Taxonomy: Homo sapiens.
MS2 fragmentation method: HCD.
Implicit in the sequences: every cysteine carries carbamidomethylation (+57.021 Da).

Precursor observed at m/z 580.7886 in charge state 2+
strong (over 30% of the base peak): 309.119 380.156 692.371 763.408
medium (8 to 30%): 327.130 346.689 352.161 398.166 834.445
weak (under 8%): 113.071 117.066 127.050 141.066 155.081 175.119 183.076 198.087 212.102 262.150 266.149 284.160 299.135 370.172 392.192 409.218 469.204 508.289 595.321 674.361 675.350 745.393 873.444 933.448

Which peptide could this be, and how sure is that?
1) (pyro)-QAGSAAPSVFSR (very strong, 99%)

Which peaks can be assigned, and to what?
y1 175.119; y2 262.150; y3 409.218; y4 508.289; y5 595.321; y6 692.371; y6 2+ 346.689; y7 763.408; y8 834.445; b2 183.076; b4 327.130; b5 398.166; b6 469.204; y3-NH3 392.192; y6-H2O 674.361; y6-NH3 675.350; y7-H2O 745.393; b4-H2O 309.119; b5-H2O 380.156; a2 155.081; a3 212.102; a4 299.135; a5 370.172; int PSV-H2O 266.149; int PSV 284.160

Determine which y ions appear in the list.
y1, y2, y3, y4, y5, y6, y7 and y8.

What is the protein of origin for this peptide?
Musculoskeletal embryonic nuclear protein 1 (MUSTN1, Q8IVN3), residues 49 to 60.